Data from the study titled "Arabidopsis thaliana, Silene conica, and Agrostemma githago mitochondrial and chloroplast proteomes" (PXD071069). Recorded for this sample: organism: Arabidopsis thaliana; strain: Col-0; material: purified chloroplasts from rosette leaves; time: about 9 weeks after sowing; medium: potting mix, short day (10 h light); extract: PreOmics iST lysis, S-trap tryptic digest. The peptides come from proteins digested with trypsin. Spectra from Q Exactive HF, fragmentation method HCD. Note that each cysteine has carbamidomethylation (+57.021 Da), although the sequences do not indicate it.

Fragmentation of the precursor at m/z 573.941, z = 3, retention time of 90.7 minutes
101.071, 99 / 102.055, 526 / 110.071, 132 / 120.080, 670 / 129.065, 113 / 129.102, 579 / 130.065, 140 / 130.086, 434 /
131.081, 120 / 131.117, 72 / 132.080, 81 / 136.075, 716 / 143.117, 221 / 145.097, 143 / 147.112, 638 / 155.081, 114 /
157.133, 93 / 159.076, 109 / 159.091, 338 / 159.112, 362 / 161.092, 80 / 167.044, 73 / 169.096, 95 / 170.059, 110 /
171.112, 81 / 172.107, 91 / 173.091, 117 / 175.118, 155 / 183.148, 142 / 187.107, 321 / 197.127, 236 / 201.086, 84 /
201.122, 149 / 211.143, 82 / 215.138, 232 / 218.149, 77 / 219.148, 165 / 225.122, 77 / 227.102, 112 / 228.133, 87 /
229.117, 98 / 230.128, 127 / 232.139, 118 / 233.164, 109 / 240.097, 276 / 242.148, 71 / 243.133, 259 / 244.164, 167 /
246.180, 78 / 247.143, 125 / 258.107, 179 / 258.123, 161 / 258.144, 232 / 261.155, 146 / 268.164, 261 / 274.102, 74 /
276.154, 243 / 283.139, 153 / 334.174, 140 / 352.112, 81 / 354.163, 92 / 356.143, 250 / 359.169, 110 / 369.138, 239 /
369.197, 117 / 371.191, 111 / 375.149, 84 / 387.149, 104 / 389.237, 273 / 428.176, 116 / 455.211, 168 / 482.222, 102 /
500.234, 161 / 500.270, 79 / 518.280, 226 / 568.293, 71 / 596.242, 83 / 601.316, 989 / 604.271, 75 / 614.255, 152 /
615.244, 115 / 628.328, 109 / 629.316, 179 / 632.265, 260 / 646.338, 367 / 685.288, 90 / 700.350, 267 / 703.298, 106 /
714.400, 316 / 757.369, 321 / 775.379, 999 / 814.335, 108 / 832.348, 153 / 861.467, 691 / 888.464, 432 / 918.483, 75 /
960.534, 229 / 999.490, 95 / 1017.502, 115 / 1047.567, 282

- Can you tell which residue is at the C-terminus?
  K, that is, lysine.

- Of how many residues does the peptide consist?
  Length: 15 residues.

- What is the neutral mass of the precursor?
  1718.801 Da, calculated as (m/z − 1.00728) × 3.

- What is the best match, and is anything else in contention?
  WATASDAEIEQELEK
Reliability: high, 99%

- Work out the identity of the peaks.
  - 101.071: Imm-Q
- 102.055: Imm-E
- 129.102: y1-H2O
- 130.086: y1-NH3
- 147.112: y1
- 159.091: Imm-W
- 230.128: a2
- 258.123: b2
- 258.144: y2-H2O
- 274.102: internal ASD
- 276.154: y2
- 359.169: b3
- 369.138: internal EQE-H2O
- 371.191: internal IEQ
- 375.149: internal TASD
- 387.149: internal EQE
- 389.237: y3
- 500.234: internal EIEQ
- 500.270: y4-H2O
- 518.280: y4
- 604.271: a6
- 614.255: b6-H2O
- 628.328: y5-H2O
- 629.316: y5-NH3
- 632.265: b6
- 646.338: y5
- 685.288: b7-H2O
- 703.298: b7
- 757.369: y6-H2O
- 775.379: y6
- 814.335: b8-H2O
- 832.348: b8
- 888.464: y7
- 999.490: y8-H2O
- 1017.502: y8
Probably mixed in: VSVFLPEEVK (2+), giving b2 187.107, y2 246.180, y5 601.316, y6 714.400, y7 861.467, y8 960.534, y9 1047.567